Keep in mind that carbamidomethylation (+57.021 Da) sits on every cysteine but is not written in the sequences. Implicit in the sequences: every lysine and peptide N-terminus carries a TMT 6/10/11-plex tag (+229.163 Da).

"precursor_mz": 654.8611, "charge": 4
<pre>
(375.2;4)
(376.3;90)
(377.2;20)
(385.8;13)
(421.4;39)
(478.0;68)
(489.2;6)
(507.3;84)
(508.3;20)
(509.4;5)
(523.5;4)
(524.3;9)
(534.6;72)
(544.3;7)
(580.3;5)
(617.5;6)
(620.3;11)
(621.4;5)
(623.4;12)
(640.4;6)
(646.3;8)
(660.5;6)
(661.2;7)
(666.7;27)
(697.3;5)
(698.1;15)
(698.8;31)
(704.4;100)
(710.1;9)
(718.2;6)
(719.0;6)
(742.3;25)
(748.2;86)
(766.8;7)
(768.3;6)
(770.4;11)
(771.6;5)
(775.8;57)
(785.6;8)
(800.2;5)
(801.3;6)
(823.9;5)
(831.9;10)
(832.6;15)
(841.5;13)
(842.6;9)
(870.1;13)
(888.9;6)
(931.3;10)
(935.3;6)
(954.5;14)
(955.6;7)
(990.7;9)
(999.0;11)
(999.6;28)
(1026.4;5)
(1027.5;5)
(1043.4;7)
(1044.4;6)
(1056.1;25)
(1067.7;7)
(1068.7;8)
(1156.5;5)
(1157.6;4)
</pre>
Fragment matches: {"376.3": "y1 +K", "507.3": "y2 +M", "620.3": "y3 +L", "375.2": "y4^2+ +E", "775.8": "y11^2+", "831.9": "y12^2+ +L", "544.3": "b3 +NEA", "770.4": "b5 +LI", "385.8": "b5^2+", "841.5": "b6 +A", "421.4": "b6^2+", "954.5": "b7 +L", "478.0": "b7^2+", "1067.7": "b8 +L", "870.1": "b14^2+", "999.0": "b16^2+ +EE", "489.2": "y2-H2O", "640.4": "b4-NH3", "377.2": "y1 isotope", "508.3": "y2 isotope", "621.4": "y3 isotope", "771.6": "b5 isotope", "842.6": "b6 isotope", "955.6": "b7 isotope"}
Proposed peptide: NEALIALLNEGEELEELMK
Estimated probability: 99%
Other candidates: none
Modifications: only the fixed ones
Chemical formula: C109[13C]8H196N24[15N]2O38S
Monoisotopic mass: 2615.4134 Da
Error: +0.7 ppm
Matched intensity: 46%
Bond coverage: 10 of 18
Protein: Plastin-1 (PLS1, Q14651)
Protein positions: 247-265
Precursor neutral mass: 2615.415 Da
Order taken from the database: N1-A3, N9-L14

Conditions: The sample was prepared from Homo sapiens. Sample conditions: material: cell line lysate. The peptides result from digestion with trypsin. Note that the data were acquired on Orbitrap Fusion with CID fragmentation. Expect fragment mass errors of up to 0.5 m/z.